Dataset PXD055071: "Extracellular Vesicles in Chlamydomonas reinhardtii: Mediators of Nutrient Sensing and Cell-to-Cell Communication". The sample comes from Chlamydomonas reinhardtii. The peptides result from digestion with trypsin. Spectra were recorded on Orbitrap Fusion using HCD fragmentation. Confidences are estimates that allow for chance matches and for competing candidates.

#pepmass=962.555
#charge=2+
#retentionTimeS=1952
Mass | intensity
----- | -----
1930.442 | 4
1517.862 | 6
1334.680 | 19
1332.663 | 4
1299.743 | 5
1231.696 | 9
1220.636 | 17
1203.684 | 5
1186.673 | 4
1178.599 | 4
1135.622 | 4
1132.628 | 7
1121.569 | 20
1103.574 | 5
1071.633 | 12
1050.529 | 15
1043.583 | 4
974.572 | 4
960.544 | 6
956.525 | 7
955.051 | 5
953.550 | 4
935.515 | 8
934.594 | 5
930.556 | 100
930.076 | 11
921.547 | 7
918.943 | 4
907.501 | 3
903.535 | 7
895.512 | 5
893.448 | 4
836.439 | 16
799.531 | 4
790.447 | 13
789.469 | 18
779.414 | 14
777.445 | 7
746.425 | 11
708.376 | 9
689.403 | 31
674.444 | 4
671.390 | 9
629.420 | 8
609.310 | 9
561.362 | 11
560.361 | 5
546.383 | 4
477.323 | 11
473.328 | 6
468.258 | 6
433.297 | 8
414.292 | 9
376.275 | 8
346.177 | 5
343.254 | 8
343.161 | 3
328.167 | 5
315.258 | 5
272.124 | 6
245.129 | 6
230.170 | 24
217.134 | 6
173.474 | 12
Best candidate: [+229.1629]-IAFLDGNTAVM[+15.9949]LGK[+229.1629] 99%
Molecular formula: C81[13C]8H148N18[15N]2O24S
Intensity explained: 42%
Bond coverage: 11 of 13
Peak identities: y1 at 376.275, y2 at 433.297, y3 at 546.383, y9 at 1135.622, b1 at 343.254, b2 at 414.292, b3 at 561.362, b4 at 674.444, b5 at 789.469, b7 at 960.544, b9 at 1132.628, b10 at 1231.696, y4-CH4SO at 629.420, y9-CH4SO at 1071.633, y11-CH4SO at 1299.743, y13-CH4SO at 1517.862, b8-H2O at 1043.583, a1 at 315.258, parent-CH4SO 2+ at 930.556, parent-H2O 2+ at 953.550, intact tag at 230.170